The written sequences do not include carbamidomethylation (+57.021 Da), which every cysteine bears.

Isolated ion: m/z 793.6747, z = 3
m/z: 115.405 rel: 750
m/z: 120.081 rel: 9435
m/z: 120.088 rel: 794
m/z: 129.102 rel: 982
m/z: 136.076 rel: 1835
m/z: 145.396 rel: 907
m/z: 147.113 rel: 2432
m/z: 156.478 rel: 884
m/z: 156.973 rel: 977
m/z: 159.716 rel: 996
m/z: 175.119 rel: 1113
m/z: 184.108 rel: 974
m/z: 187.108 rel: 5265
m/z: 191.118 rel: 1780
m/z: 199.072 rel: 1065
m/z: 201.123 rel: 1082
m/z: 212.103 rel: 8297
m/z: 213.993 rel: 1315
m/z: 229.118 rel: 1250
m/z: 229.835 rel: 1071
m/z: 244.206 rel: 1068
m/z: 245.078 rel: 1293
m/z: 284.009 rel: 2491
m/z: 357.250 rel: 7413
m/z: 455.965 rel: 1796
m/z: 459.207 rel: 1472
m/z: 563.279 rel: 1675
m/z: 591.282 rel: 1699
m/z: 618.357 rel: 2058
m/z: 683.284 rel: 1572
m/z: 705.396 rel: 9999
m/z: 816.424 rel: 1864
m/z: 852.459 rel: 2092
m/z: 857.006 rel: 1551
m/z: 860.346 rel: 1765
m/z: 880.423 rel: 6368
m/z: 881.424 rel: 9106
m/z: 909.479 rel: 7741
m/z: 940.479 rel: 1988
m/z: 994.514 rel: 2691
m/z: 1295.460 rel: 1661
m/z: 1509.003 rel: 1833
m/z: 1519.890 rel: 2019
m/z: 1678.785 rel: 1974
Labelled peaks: 147.113 = y1, 357.250 = y3, 618.357 = y5, 705.396 = y6, 852.459 = y7, 909.479 = y8, 129.102 = y1-H2O, 187.108 = a2, 120.081 = F immonium
Ranking: {"DVPNPNQDDDDDEGFSFNPLK picked at isotope +1": "85%"}
Chemical formula: C101H144N26O41 | Monoisotopic mass: 2376.9982 Da | Bond coverage: 6 of 20 | Protein match: Nuclear cap-binding protein subunit 1 (NCBP1, Q09161) | Residues: 523-543 | Order not shown by the fragments: D1-E13, F17-N18, P19-L20

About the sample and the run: The sample derives from Homo sapiens. Protease for the digest: trypsin. Dissociation method: HCD.